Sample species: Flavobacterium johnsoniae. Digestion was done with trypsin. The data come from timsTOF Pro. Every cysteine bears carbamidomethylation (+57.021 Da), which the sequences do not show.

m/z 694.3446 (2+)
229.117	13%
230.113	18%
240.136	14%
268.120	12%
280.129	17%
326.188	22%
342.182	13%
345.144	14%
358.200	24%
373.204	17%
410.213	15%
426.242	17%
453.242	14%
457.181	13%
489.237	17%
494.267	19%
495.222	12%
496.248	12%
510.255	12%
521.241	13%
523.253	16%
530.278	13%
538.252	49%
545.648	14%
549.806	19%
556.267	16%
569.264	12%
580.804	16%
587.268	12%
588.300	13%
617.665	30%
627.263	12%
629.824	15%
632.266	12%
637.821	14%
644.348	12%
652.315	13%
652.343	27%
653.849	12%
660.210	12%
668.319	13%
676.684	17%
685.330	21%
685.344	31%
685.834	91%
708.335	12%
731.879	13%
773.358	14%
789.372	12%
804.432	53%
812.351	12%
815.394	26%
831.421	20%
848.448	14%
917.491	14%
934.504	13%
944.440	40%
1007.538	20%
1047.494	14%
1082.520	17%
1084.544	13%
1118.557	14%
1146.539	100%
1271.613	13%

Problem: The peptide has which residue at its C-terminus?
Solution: Lysine (K)

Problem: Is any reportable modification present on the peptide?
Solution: Yes, record oxidation on M10.

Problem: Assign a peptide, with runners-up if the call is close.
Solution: QITTEYSALM[+15.9949]SK
Match probability: 99%

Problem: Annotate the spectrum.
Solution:
m/z 426.24: b4-H2O
m/z 494.27: y4
m/z 523.25: y9 2+
m/z 556.27: b5-NH3
m/z 652.34: y6
m/z 685.34: parent-H2O 2+
m/z 685.83: parent-NH3 2+
m/z 815.39: y7
m/z 944.44: y8
m/z 1146.54: y10

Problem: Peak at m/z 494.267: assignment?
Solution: The ion observed at m/z 494.267 is y4. It represents the last 4 residues (LMSK), charge 1+.

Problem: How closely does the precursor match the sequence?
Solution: With a calculated m/z of 694.3423, the error comes to +3.3 ppm.

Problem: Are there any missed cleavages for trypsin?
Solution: Zero.